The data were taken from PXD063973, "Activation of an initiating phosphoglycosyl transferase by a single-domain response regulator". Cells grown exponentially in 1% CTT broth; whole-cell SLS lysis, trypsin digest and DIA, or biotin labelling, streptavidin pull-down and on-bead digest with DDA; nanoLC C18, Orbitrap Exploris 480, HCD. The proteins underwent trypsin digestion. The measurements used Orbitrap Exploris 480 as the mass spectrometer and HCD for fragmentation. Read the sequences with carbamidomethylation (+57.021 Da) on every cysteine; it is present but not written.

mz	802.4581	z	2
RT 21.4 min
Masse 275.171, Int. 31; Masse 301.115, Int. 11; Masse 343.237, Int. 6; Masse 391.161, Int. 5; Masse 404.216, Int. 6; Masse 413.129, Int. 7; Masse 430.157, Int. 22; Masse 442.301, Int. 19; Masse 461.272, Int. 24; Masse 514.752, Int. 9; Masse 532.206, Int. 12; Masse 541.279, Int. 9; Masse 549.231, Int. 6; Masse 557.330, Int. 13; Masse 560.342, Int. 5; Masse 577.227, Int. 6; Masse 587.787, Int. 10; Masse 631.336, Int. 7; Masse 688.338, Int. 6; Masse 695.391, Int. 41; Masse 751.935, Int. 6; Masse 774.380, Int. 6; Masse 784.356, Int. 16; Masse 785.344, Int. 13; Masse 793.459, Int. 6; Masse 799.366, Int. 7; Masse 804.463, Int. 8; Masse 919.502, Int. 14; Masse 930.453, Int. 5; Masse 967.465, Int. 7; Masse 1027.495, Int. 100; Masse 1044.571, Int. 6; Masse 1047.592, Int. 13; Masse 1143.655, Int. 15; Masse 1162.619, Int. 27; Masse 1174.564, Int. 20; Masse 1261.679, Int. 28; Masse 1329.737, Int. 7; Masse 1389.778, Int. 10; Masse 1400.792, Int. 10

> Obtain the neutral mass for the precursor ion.
Multiplying (m/z − 1.00728) by 2 gives a neutral mass of 1602.902 Da.

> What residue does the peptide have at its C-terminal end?
The residue is lysine (K).

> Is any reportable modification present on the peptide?
The answer is no.

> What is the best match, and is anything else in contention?
TLKVDKDMLVSVAGK, 99%

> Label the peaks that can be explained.
| m/z | ion |
|---|---|
| 275.171 | y3 |
| 343.237 | b3 |
| 442.301 | b4 |
| 461.272 | y5 |
| 557.330 | b5 |
| 560.342 | y6 |
| 631.336 | y12^2 |
| 695.391 | y13^2 |
| 751.935 | y14^2 |
| 793.459 | prec-18^2 |
| 804.463 | y8 |
| 919.502 | y9 |
| 1044.571 | b9 |
| 1047.592 | y10 |
| 1143.655 | b10 |
| 1162.619 | y11 |
| 1261.679 | y12 |
| 1329.737 | b12 |
| 1389.778 | y13 |
| 1400.792 | b13 |

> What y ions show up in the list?
y3, y5, y6, y8, y9, y10, y11, y12, y13 and y14.

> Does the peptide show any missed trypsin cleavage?
missed=2; after K3 and K6.

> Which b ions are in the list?
b3, b4, b5, b9, b10, b12 and b13.

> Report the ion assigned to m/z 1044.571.
m/z 1044.571 is assigned as b9, that is, the first 9 residues (TLKVDKDML), charge 1+.